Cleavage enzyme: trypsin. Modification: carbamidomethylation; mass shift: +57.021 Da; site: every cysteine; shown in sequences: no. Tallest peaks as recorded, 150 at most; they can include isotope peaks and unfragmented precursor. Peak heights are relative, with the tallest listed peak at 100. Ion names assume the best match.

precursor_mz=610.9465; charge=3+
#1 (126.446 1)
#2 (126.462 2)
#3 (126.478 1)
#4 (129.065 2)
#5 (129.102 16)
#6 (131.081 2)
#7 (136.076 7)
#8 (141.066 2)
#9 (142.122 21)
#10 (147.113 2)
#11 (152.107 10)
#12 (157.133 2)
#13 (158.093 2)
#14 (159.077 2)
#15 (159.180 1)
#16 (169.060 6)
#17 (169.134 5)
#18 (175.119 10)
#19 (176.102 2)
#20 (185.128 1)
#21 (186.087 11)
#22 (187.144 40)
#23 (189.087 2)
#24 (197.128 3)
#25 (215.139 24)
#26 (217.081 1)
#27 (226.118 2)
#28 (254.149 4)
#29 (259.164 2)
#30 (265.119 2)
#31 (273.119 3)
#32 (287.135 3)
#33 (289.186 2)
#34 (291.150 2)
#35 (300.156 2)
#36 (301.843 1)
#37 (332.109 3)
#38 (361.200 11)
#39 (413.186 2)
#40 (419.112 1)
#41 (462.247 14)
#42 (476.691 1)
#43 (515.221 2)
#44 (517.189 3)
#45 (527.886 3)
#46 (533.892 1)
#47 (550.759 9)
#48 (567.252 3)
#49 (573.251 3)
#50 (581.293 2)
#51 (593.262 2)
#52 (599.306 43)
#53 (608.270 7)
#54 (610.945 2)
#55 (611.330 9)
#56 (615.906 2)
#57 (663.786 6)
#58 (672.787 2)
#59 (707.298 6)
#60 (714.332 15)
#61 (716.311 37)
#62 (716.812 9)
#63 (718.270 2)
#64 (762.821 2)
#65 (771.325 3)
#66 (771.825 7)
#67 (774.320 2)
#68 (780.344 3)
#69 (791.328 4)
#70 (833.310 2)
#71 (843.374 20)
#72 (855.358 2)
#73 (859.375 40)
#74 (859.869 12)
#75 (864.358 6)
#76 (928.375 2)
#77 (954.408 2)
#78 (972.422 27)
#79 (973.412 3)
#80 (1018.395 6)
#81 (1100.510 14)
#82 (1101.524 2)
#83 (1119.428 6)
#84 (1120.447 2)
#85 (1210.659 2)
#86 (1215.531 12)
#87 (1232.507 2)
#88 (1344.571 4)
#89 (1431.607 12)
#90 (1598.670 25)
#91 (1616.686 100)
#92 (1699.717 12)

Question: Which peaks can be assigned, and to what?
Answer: 131.081 TG-CO internal; 141.066 TG-H2O internal; 158.093 y1-NH3; 159.077 TG internal; 175.119 y1; 186.087 GQ internal; 187.144 a2; 189.087 SE-CO internal; 197.128 b2-H2O; 215.139 b2; 217.081 SE internal; 254.149 b3-H2O; 273.119 GQS internal; 287.135 TGQ internal; 291.150 y4-H2O 2+; 300.156 y4 2+; 332.109 SED internal; 361.200 y2; 413.186 y6-H2O 2+; 462.247 y3; 550.759 y8 2+; 573.251 y14 3+; 581.293 y4-H2O; 599.306 y4; 608.270 y9 2+; 610.945 precursor 3+; 663.786 y10-H2O 2+; 672.787 y10 2+; 707.298 y11-H2O 2+; 714.332 y5; 716.311 y11 2+; 716.812 y11 2+ M+1; 771.325 y12-H2O 2+; 771.825 y12-NH3 2+; 780.344 y12 2+; 843.374 y6; 859.375 y14 2+; 859.869 y14 2+ M+1; 954.408 y7-H2O; 972.422 y7; 1100.510 y8; 1215.531 y9; 1232.507 b11; 1344.571 y10; 1431.607 y11; 1598.670 y13-H2O; 1616.686 y13; 1699.717 y14-H2O

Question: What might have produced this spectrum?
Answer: LTGQSEDKEEDHTWR
Probability: 99%
Also possible: -